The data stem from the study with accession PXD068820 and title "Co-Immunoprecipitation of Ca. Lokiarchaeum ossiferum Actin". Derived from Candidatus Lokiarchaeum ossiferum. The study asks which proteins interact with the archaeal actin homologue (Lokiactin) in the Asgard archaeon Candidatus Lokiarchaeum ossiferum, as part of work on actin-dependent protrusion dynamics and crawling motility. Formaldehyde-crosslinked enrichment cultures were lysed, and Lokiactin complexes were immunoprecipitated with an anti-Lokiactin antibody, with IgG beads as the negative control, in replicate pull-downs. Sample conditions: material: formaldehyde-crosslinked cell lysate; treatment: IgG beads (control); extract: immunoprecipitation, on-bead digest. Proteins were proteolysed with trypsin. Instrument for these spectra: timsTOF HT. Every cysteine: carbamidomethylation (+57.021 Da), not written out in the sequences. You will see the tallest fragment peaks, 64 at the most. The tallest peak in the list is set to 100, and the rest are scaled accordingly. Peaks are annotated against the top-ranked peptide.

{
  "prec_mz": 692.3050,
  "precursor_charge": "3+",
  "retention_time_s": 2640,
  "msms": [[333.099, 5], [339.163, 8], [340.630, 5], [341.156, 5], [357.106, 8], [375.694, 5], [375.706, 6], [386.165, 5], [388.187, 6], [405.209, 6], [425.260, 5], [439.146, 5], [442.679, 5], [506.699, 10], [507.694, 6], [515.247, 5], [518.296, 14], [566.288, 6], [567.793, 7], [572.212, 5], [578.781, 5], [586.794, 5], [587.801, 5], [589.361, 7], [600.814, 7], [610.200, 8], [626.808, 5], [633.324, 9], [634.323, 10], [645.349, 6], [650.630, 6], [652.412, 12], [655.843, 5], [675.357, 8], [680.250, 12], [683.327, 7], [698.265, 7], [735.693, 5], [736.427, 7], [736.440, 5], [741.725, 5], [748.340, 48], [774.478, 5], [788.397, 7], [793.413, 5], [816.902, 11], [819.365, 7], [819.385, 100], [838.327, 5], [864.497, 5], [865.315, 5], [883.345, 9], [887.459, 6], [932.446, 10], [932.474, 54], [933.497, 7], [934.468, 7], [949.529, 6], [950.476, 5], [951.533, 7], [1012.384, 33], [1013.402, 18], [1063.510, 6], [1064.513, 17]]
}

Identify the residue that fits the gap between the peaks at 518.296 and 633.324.
Observed 115.028, residue mass 115.027, matched to aspartate (D).

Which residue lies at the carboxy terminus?
That is lysine (K).

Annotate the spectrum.
y4: 405.209
y5: 518.296
y6: 633.324
y7: 748.340
y8: 819.385
y9: 932.474
y10: 1063.510
b3: 439.146
b6: 698.265
b8: 883.345
b9: 1012.384
y4-NH3: 388.187
b6-H2O: 680.250
int(AGQE): 386.165

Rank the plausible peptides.
FMCSTAGQEMIADDLNSGK (confidence 99%)